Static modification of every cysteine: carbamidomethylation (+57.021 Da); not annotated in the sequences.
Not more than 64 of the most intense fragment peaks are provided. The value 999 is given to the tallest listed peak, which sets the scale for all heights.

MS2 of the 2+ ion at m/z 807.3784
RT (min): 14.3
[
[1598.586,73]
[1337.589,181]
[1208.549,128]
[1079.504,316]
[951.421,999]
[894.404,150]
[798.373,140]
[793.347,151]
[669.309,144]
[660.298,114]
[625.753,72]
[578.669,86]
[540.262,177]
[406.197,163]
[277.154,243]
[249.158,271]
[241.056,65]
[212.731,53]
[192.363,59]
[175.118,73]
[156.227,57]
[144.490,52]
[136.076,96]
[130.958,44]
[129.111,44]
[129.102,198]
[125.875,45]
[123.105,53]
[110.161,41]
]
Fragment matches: 175.118 y1, 793.347 y6, 894.404 y7, 951.421 y8, 1079.504 y9, 540.262 y9²⁺, 1208.549 y10, 1337.589 y11, 669.309 y11²⁺, 277.154 b2, 406.197 b3, 660.298 y11-H2O²⁺, 249.158 a2, 798.373 parent-H2O²⁺, 136.076 imm. Y
Hits: {"YLEEKGTTEEVCR": "99%"}
Modified residues: only the fixed ones
Calculated mass: 1612.7403 Da
Share of listed intensity explained: 78%
Bonds covered: 7 of 12
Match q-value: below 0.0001
Precursor neutral mass: 1612.742 Da

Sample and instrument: Sample source (organism): Homo sapiens. The sample: strain: HEK293T; material: cell lysate immunoprecipitate; genotype: Flag-DCLK1 overexpression; extract: co-immunoprecipitation. Proteolytic enzyme: trypsin. MS/MS on Q Exactive Plus, fragmentation by HCD.